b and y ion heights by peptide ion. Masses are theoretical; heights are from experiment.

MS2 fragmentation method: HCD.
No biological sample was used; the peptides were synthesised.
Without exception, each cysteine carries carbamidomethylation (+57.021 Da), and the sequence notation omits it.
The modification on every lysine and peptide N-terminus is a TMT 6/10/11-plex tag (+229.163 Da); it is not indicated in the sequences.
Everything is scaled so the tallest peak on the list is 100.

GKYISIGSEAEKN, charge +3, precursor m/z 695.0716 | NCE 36
133.061 6 y1
287.192 3 b1
322.728 7 b2++
404.260 38 b3++
460.802 59 b4++
490.319 46 y2
504.318 100 b5++
560.860 31 b6++
589.371 33 b7++
619.361 23 y3
632.887 23 b8++
644.450 5 b2
690.398 31 y4
697.408 44 b9++
732.927 17 b10++
797.448 19 b11++
807.513 7 b3
819.441 9 y5
899.012 6 y12++
906.473 13 y6
920.597 9 b4
1007.629 9 b5
1076.578 11 y8
1120.713 3 b6
1163.611 16 y9
1276.695 3 y10

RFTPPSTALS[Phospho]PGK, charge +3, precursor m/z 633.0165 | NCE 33
265.679 42 y3++
317.697 4 b3++
366.224 2 b4++
376.276 14 y1
386.271 3 b1
414.750 8 b5++
433.297 24 y2
458.266 8 b6++
508.790 31 b7++
530.350 100 y3
533.340 1 b2
544.309 63 b8++
600.851 22 b9++
632.331 16 y10++
634.387 8 b3
697.348 4 y4
810.432 1 y5
915.525 2 b6
1016.573 3 b7
1087.610 7 b8
1200.694 2 b9

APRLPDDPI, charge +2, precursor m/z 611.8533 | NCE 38
229.155 7 y2
301.207 4 b1
440.266 17 b6++
497.780 100 b7++
922.499 1 y8
994.552 2 b7

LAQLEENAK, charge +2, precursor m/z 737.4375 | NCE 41
343.254 100 b1
376.276 90 y1
414.291 75 b2
447.313 40 y2
542.350 80 b3
561.356 39 y3
655.434 33 b4
690.398 25 y4
784.477 34 b5
819.441 27 y5
913.519 19 b6
932.525 24 y6
1027.562 17 b7